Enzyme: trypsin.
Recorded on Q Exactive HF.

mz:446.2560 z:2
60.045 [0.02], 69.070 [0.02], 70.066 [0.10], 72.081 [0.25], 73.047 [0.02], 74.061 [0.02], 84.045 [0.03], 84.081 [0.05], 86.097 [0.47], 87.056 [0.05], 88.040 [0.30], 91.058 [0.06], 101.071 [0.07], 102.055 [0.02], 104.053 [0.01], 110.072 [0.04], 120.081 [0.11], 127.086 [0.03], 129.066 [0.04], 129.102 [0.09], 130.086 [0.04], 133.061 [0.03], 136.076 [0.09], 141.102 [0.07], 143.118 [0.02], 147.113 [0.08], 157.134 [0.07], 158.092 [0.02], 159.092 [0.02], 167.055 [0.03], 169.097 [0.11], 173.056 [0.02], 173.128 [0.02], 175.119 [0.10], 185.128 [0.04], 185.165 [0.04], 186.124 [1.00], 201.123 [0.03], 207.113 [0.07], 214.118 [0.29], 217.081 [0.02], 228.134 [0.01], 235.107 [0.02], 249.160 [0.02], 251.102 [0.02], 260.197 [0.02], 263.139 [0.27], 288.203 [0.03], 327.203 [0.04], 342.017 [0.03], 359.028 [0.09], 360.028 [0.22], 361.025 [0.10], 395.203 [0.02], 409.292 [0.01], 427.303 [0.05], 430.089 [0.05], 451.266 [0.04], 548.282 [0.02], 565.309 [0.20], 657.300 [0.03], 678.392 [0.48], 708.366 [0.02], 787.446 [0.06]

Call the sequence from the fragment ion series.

Precursor m/z 446.2560 at 2+ works out to 890.497 Da neutral mass.

y series, read from the C-terminus, starting from water plus a proton (19.018):
y1 175.119: +156.101 = R
y2 288.203: +113.084 = L/I
y3 451.266: +163.063 = Y
y4 565.309: +114.043 = N
y5 678.392: +113.083 = L/I
Mass difference, last y ion to MH+: 213.11 = a gap that fits G + R, or N + V (order open)

In the b series, reading runs from the N-terminus and begins at a proton (1.007):
b2 214.118: +213.111 = a gap that fits G + R, or N + V (order open)
b3 327.203: +113.085 = L/I

The steps fix [gap 213.111]LNYLR, where a mass stands for residues that they leave open. Leu and Ile weigh the same, so both are written L.

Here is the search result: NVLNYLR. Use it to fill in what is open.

213.111 = NV (calculated 213.111)
The peptide's calculated mass is 890.497 Da.

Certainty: confident
Fragment matches: a2 186.124; y5 678.392; L/I immonium 86.097; b2 214.118; V immonium 72.081; y4 565.309; y1 175.119; Y immonium 136.076; a1 87.056; b3 327.203; y3 451.266; y2 288.203; y1-NH3 158.092; y4-NH3 548.282; int LN 228.134